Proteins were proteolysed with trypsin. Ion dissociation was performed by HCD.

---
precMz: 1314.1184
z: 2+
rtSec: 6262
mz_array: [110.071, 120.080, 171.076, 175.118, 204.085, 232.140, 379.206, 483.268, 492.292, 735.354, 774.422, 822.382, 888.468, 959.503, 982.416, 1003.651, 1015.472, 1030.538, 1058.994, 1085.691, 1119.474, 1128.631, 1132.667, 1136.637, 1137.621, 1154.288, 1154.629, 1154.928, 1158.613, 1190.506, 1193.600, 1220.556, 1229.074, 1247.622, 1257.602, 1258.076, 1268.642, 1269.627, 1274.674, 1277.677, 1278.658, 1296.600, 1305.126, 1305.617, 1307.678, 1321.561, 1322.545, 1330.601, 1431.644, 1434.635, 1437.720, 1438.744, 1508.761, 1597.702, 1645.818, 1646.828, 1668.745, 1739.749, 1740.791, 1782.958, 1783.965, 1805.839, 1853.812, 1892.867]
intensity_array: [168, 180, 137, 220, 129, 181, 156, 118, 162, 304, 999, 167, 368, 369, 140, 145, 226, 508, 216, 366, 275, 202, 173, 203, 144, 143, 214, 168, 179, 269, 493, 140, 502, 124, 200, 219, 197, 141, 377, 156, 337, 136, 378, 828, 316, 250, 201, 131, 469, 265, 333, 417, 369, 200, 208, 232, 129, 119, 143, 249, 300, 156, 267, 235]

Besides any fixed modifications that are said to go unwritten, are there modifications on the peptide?
Yes. Modification list: carbamidomethylation on C9.

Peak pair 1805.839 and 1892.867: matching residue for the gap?
Taking the difference yields 87.028, in agreement with serine (S), residue mass 87.032.

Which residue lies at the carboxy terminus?
R, that is, arginine.

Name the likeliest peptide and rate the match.
LGPGWSHSC(cam)HAMLYAANPGQLFGR (very high)

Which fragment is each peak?
imm(H) = 110.071, imm(F) = 120.080, y_1 = 175.118, y_2 = 232.140, y_3 = 379.206, y_4 = 492.292, b_7 = 735.354, y_7 = 774.422, b_8 = 822.382, y_8 = 888.468, y_9 = 959.503, b_9 = 982.416, y_18++ = 1015.472, y_10 = 1030.538, y_19++ = 1058.994, b_10 = 1119.474, b_11 = 1190.506, y_11 = 1193.600, y_22-NH3++ = 1220.556, y_22++ = 1229.074, precursor-H2O++ = 1305.126, precursor-NH3++ = 1305.617, b_12 = 1321.561, b_13 = 1434.635, y_13 = 1437.720, y_14 = 1508.761, b_14 = 1597.702, y_15 = 1645.818, y_15 M+1 = 1646.828, b_15 = 1668.745, y_16 = 1805.839, b_17 = 1853.812, y_17 = 1892.867

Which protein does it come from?
Tudor-interacting repair regulator protein (NUDT16L1, Q9BRJ7), residues 20 to 43.

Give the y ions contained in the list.
y1, y2, y3, y4, y7, y8, y9, y10, y11, y13, y14, y15, y16, y17, y18, y19 and y22.

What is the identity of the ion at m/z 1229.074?
Peak m/z 1229.074 -> y_22++: the last 22 residues (PGWSHSCHAMLYAANPGQLFGR), charge 2+.